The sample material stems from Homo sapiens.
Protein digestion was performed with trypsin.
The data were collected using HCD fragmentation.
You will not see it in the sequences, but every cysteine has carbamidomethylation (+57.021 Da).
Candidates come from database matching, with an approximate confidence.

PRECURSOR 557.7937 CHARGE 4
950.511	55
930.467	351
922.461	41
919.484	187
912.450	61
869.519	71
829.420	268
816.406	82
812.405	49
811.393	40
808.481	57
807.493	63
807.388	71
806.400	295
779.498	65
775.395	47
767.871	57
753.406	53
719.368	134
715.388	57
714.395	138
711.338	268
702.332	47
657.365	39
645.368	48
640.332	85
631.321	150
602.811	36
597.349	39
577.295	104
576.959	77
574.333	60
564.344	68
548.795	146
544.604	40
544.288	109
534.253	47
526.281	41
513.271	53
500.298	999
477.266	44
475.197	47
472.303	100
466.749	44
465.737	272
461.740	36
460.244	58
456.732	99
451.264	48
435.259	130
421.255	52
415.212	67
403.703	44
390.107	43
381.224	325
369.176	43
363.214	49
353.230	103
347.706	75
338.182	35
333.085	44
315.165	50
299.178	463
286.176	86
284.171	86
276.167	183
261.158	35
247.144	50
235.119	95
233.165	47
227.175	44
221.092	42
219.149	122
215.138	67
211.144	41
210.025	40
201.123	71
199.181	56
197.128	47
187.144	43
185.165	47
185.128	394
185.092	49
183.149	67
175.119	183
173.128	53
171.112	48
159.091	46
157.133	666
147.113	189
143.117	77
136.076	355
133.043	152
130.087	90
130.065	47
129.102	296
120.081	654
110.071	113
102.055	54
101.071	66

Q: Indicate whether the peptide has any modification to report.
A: The answer is no.

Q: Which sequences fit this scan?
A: RPVFPPLCGDGLLSGKEETR
Conf.: 0.99
Could also be: nothing close

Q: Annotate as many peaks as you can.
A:
102.055 imm E
120.081 imm F
133.043 imm C(cam)
175.119 y1
276.167 y2
299.178 b5 2+
315.165 internal-GKE
333.085 internal-CGD
347.706 b6 2+
353.230 b3
390.107 internal-CGDG
403.703 y7 2+
460.244 y8 2+
472.303 a4
500.298 b4
534.253 y4
544.604 y15 3+
576.959 y16 3+
577.295 y16 3+ isotope
597.349 b5
602.811 y11 2+
631.321 y12 2+
711.338 y13 2+
719.368 y6
775.395 b15-NH3 2+
806.400 y7
807.493 b7
816.406 y15 2+
919.484 y8